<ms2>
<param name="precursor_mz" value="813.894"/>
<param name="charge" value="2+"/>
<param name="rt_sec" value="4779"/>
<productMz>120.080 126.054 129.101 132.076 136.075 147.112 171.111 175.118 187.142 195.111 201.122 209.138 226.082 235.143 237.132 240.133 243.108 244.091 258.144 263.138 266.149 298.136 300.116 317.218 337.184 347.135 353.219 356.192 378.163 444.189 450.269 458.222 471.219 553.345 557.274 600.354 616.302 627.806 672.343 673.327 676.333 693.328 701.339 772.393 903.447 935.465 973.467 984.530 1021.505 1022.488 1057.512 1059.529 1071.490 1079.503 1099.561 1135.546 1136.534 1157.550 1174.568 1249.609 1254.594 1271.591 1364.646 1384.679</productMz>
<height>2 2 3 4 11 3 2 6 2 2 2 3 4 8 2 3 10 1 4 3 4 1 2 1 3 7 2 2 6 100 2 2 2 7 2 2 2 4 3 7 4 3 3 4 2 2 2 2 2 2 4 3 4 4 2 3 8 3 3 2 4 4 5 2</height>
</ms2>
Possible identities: {"NQIDVNEISC[Carbamidomethyl]HLGK": "probable"}
Modified residues: carbamidomethylation on C10; Monoisotopic mass: 1625.7832 Da; Intensity explained: 12%; Bond coverage: 7 of 13; Protein match: AarF domain-containing protein kinase 1 (Adck1, Q9D0L4); Taxon: Mus musculus; Residues whose order the peaks leave open: N1-Q2, N6-I8, S9-H11, L12-G13
Identified fragments: 129.101 y1-H2O, 147.112 y1, 226.082 b2-NH3, 243.108 b2, 317.218 y3, 356.192 b3, 471.219 b4, 701.339 y6, 1057.512 y9, 1271.591 y11, 1384.679 y12

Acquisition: organism=Mus musculus. Recorded for this sample: genotype: wild type. The proteins had been digested by trypsin. The peptide ions were fragmented by HCD; the mass spectrometer was Q Exactive Plus.